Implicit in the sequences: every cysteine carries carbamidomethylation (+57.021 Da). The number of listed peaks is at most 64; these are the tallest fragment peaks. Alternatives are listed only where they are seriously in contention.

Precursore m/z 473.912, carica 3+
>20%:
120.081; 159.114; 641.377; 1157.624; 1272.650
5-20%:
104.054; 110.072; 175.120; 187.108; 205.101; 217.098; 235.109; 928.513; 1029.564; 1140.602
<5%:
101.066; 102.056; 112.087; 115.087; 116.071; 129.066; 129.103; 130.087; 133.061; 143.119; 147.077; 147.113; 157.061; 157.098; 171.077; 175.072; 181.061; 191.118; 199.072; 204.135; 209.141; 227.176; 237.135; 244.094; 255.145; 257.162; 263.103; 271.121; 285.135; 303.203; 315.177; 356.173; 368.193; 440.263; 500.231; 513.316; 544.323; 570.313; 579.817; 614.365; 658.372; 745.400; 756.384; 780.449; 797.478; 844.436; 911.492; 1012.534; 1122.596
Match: FDQTMRPAAQVR
Conf.: 99%
Chemical formula: C60H98N20O18S
Explained intensity: 60%
Bonds covered: 8 of 11
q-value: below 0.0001
Protein match: Zn-dependent protease (HMPREF9195_00437, A0AA87NUG7)
Order not fixed by the main ion series: A8-V11
Fragment ions:
m/z 104.054: imm. M
m/z 112.087: imm. R-17
m/z 120.081: imm. F
m/z 175.120: y1
m/z 235.109: a2
m/z 244.094: int(DQ)
m/z 257.162: y2-17
m/z 263.103: b2
m/z 368.193: int(PAAQ)
m/z 544.323: y5
m/z 570.313: y10-18^2+
m/z 641.377: y6
m/z 780.449: y7-17
m/z 797.478: y7
m/z 911.492: y8-17
m/z 928.513: y8
m/z 1012.534: y9-17
m/z 1029.564: y9
m/z 1140.602: y10-17
m/z 1157.624: y10
m/z 1272.650: y11

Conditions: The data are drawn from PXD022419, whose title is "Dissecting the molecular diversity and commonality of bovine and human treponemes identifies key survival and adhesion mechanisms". Sample details: material: cell pellet. The digesting enzyme was trypsin. MS instrument: Q Exactive.